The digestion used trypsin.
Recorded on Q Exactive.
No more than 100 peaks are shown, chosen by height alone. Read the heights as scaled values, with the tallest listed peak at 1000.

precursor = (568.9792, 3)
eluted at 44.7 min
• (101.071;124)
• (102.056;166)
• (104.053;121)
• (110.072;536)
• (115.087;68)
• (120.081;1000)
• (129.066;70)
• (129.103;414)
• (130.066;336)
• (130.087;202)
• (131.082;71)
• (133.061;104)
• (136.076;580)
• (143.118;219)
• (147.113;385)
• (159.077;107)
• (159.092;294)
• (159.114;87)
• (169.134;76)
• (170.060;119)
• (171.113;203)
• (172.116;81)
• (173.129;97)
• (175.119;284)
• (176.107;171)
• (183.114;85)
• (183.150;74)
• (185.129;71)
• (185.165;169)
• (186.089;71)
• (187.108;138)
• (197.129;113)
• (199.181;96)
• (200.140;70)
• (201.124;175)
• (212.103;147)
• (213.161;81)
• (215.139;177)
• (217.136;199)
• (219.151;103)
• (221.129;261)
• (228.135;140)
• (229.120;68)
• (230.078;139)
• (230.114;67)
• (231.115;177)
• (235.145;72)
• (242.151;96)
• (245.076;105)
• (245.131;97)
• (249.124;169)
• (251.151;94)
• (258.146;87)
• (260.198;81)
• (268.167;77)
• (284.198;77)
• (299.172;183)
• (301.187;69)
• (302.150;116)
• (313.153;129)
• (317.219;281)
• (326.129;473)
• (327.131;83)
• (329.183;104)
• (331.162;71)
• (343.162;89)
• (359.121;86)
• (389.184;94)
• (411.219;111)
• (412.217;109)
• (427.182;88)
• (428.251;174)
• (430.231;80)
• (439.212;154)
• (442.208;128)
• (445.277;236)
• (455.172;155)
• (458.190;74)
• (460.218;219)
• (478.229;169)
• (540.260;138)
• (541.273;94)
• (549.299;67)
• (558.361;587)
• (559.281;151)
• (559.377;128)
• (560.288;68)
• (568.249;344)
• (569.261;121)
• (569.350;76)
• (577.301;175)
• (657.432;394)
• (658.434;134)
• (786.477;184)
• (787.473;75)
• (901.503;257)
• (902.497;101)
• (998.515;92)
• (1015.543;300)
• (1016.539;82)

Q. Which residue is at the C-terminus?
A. Lysine, K.

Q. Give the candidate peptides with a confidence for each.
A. FTASAVINDEVLQGIK (prob. 99%)

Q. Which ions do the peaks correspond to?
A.
- 120.081: F immonium
- 558.361: y5
- 129.103: y1-H2O
- 657.432: y6
- 147.113: y1
- 1015.543: y9
- 317.219: y3
- 221.129: a2
- 901.503: y8
- 445.277: y4
- 460.218: b5-H2O
- 130.087: y1-NH3
- 786.477: y7
- 299.172: LQG internal
- 231.115: b2-H2O
- 577.301: b6
- 428.251: y4-NH3
- 249.124: b2
- 478.229: b5
- 102.056: E immonium
- 212.103: ASA-H2O internal
- 658.434: y6 M+1
- 101.071: Q immonium
- 302.150: b3-H2O
- 329.183: ASAV internal
- 389.184: b4-H2O
- 998.515: y9-NH3
- 343.162: IND internal
- 159.114: y3^2+
- 258.146: SAV internal
- 359.121: NDE internal
- 1016.539: y9 M+1
- 260.198: y2
- 284.198: AVI internal
- 458.190: NDEV internal
- 331.162: TASA internal
- 230.114: ASA internal

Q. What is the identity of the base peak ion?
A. The m/z 120.081 peak is F immonium, meaning the immonium ion of phenylalanine.

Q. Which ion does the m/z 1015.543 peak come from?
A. Ion: y9. m/z: 1015.543. Corresponds to the last 9 residues (NDEVLQGIK), charge 1+.

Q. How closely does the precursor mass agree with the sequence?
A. The expected m/z is 568.9771, making the error +3.7 ppm.

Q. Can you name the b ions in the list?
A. b2, b5 and b6.